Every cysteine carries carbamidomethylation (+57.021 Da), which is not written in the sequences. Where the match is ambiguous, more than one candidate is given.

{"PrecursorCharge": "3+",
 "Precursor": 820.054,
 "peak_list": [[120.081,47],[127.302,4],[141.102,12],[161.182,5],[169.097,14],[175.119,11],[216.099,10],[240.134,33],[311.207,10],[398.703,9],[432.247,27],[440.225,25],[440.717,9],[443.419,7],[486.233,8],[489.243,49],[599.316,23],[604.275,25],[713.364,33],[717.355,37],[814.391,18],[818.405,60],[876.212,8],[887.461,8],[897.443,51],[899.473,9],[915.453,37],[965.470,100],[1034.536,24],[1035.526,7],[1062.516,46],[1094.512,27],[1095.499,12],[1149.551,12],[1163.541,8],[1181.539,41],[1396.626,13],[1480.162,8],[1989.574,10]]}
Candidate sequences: {"REEALNTTFSQSEFTLDQGER": 0.99}
Elemental formula: C103H160N30O40
Monoisotopic mass: 2457.1408 Da
Intensity explained: 75%
Bonds covered: 15 of 20
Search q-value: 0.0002
Organism: Trichoplusia ni
Precursor neutral mass: 2457.140 Da
Residues whose order the peaks leave open: R1-A4, Q18-E20
Peak labels: 120.081 -> immonium F; 175.119 -> y1; 216.099 -> int(NT); 398.703 -> b7-H2O(2+); 486.233 -> b4; 489.243 -> y4; 599.316 -> b5; 604.275 -> y5; 713.364 -> b6; 717.355 -> y6; 814.391 -> b7; 818.405 -> y7; 887.461 -> a8; 897.443 -> b8-H2O; 915.453 -> b8; 965.470 -> y8; 1062.516 -> b9; 1094.512 -> y9; 1149.551 -> b10; 1163.541 -> y10-H2O; 1181.539 -> y10; 1396.626 -> y12

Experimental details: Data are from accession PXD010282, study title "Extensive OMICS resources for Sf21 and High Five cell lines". Organisms in this study: Spodoptera frugiperda and Trichoplusia ni. Sample details: strain: High Five; material: cells; extract: tryptic peptides, high pH reversed-phase prefractionated; method: MaxQuant Andromeda peak list, HCD FTMS. Protease for the digest: trypsin. Processing: isotope clusters collapsed and converted to charge 1; other peaks left as measured.